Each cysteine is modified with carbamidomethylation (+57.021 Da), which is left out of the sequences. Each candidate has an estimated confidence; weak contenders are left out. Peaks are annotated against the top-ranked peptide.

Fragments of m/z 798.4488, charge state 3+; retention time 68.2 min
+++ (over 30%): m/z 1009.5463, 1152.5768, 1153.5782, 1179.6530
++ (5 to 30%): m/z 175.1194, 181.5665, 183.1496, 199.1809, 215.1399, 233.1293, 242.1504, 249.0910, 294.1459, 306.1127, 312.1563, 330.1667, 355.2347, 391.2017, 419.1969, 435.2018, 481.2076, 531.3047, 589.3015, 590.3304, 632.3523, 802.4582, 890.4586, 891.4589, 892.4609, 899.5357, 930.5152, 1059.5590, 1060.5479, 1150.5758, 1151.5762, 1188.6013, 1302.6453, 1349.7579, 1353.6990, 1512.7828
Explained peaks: y1 (175.12) | y3 (531.30) | y4 (632.35) | y5 (802.46) | y6 (930.52) | y7 (1059.56) | y8 (1188.60) | y9 (1302.65) | y11 (1512.78) | b3 (355.23) | a2 (199.18)
Plausible peptides:
1. ILQLATAK[Acetyl]PINEEQK[Acetyl]TWK[Acetyl]R, probability 85%
2. none of these, probability 15%
Molecular formula: C108H177N29O32
Backbone bonds with an ion: 10 of 18
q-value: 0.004

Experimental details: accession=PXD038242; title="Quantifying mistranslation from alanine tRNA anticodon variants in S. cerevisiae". The material is from Saccharomyces cerevisiae. Sample conditions: material: cells; medium: medium lacking leucine and uracil. The proteins were cleaved with trypsin. Fragmentation by HCD; spectra measured on Orbitrap Eclipse.